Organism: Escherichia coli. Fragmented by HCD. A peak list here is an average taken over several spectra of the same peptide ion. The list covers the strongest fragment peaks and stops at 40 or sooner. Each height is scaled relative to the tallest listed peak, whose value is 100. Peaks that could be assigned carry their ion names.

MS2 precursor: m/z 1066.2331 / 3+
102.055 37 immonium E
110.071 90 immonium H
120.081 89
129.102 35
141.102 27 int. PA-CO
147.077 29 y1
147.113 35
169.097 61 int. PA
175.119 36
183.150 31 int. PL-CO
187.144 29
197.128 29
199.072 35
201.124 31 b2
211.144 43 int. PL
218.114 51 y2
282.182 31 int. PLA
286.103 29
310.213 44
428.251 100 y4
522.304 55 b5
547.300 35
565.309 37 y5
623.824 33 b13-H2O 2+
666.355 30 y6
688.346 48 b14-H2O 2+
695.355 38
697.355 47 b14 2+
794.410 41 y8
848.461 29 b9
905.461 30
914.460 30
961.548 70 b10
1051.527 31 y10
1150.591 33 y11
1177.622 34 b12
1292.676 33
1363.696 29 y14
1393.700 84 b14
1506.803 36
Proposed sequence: VTAIHPATGISESELLTLAAAVEQGATHPLAQ
Conf.: almost certain, 99%
Mods: none
Molecular formula: C140H230N38O47
Theoretical neutral mass: 3195.6776 Da
Cleavages seen: 15 of 31
Order not shown by the fragments: V1-T2, A3-H5, P6-G9, S11-E12, S13-E14, L15-L18, E23-Q24, G25-A26, P29-L30